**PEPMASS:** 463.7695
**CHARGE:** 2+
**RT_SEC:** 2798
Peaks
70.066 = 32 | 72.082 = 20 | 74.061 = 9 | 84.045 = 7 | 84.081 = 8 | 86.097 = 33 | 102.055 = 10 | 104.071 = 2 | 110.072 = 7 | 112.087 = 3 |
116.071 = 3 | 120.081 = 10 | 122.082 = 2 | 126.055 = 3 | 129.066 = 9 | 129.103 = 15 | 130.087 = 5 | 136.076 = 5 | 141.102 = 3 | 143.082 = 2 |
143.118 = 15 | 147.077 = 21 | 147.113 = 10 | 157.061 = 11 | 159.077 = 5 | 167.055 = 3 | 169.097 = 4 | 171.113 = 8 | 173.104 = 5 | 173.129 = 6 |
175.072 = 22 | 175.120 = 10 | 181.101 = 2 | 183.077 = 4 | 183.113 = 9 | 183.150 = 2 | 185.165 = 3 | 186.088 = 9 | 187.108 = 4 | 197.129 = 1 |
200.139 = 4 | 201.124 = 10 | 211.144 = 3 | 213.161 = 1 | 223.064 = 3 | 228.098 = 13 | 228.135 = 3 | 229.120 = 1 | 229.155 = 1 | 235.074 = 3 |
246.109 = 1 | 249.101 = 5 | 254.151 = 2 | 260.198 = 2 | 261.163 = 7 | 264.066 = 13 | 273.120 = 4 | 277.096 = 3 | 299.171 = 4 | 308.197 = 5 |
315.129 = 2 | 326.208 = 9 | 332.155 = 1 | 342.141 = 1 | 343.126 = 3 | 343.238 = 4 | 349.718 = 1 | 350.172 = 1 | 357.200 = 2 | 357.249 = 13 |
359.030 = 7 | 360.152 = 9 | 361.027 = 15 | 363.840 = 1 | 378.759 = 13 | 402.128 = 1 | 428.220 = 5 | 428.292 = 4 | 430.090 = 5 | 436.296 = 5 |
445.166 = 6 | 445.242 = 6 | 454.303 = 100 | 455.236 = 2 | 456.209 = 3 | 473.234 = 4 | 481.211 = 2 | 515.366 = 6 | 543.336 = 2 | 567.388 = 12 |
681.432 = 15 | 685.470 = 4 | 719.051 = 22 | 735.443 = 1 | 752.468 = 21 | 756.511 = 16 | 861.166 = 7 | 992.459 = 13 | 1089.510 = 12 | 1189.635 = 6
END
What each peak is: 70.066 is P immonium | 84.081 is K-NH3 immonium | 86.097 is L/I immonium | 129.103 is y1-H2O | 130.087 is y1-NH3 | 147.077 is a2 | 147.113 is y1 | 157.061 is b2-H2O | 159.077 is internal SA | 175.072 is b2 | 183.150 is internal IP-CO | 186.088 is internal AN | 200.139 is internal NI-CO | 211.144 is internal IP | 228.098 is b3-H2O | 228.135 is internal NI | 246.109 is b3 | 260.198 is y2 | 273.120 is internal SAN | 299.171 is internal ANI | 308.197 is internal IPP | 332.155 is a4 | 342.141 is b4-H2O | 343.126 is b4-NH3 | 357.249 is y3 | 360.152 is b4 | 436.296 is y4-H2O | 445.242 is a5 | 454.303 is y4 | 456.209 is b5-NH3 | 473.234 is b5 | 567.388 is y5 | 681.432 is y6 | 735.443 is y7-NH3 | 752.468 is y7
Suggested sequence: SSANIPPLK (prob. 99%)
Mods: none; Error: +1.3 ppm; Bond coverage: 7 of 8; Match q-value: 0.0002; Species: Homo sapiens

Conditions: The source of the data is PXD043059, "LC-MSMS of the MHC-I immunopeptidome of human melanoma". Taxonomy: Homo sapiens. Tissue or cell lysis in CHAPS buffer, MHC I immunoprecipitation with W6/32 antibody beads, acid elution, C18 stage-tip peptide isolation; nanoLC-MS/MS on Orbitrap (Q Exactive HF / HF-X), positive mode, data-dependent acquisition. Recorded for this sample: extract: MHC class I immunoprecipitated peptides. There was no protease digestion in this experiment.